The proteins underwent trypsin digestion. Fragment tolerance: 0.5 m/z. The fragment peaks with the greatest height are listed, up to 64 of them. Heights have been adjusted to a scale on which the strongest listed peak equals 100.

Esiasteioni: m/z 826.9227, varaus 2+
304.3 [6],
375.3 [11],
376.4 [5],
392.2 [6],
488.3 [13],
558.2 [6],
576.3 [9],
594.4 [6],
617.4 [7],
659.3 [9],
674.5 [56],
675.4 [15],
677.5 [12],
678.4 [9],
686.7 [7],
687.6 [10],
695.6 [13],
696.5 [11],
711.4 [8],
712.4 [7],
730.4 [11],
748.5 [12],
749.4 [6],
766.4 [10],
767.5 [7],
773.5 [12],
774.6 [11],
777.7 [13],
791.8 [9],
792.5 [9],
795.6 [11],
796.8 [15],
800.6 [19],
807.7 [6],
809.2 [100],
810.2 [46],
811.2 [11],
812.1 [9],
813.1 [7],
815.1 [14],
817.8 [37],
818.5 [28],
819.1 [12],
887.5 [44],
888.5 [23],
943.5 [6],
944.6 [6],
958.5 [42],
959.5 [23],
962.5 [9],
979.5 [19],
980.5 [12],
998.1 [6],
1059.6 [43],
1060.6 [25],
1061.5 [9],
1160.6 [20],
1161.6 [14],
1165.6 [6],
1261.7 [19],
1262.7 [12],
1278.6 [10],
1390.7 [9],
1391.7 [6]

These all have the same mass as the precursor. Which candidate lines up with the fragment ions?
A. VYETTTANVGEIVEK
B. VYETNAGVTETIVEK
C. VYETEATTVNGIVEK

Candidate A.

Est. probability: 99%
Matched peaks: 375.3 -> y3, 392.2 -> b3, 488.3 -> y4, 576.3 -> b5-H2O, 594.4 -> b5, 617.4 -> y5, 674.5 -> y6, 675.4 -> y6 13C, 677.5 -> b6-H2O, 766.4 -> b7, 773.5 -> y7, 817.8 -> precursor-H2O++, 887.5 -> y8, 888.5 -> y8 13C, 958.5 -> y9, 959.5 -> y9 13C, 962.5 -> b9-NH3, 979.5 -> b9, 980.5 -> b9 13C, 1059.6 -> y10, 1060.6 -> y10 13C, 1160.6 -> y11, 1161.6 -> y11 13C, 1165.6 -> b11, 1261.7 -> y12, 1262.7 -> y12 13C, 1278.6 -> b12, 1390.7 -> y13, 1391.7 -> y13 13C